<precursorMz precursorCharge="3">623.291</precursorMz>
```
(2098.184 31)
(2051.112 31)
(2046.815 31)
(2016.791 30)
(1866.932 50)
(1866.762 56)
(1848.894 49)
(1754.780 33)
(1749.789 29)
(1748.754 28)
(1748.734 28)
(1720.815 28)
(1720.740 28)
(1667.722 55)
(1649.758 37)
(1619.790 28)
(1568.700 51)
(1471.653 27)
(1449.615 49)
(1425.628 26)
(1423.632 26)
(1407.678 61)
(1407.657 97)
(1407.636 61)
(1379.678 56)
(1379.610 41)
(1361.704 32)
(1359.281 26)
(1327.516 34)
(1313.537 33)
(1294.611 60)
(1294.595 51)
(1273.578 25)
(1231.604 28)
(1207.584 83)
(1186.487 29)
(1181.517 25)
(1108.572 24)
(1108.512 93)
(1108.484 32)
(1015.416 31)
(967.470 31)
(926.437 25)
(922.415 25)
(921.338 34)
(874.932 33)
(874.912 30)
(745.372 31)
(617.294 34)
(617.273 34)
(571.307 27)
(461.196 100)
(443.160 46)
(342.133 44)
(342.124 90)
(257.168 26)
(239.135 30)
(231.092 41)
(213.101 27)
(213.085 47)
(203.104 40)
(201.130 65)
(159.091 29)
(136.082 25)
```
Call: LSVWDYAHQHGIPDET, 90%
PTMs: none | Formula: C84H118N22O27 | Monoisotopic mass: 1866.8537 Da | Explained intensity: 20% | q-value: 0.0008 | Measured neutral mass: 1866.851 Da | Stretches of unproven order: W4-G11, P13-D14
Fragment matches: 159.091 is imm. W; 461.196 is y4; 617.294 is precursor-H2O+++; 874.912 is b15++; 1294.595 is b11; 1407.678 is b12; 1568.700 is y13; 1619.790 is b14; 1649.758 is y14-H2O; 1667.722 is y14; 1754.780 is y15

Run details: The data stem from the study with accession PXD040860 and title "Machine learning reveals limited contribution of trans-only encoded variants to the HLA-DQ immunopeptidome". Sample from Homo sapiens. Experimental condition: run type: fraction series; strain: IHW09052; material: HLA-homozygous B lymphoblastoid cells; medium: RPMI with 15% fetal bovine serum and sodium pyruvate; extract: HLA-DQ-bound peptides (SPVL3 antibody affinity eluate); fraction: RP-HPLC fraction 22. Keep in mind that nobody digested this sample with a protease before measuring it. Instrument used: TripleTOF 5600.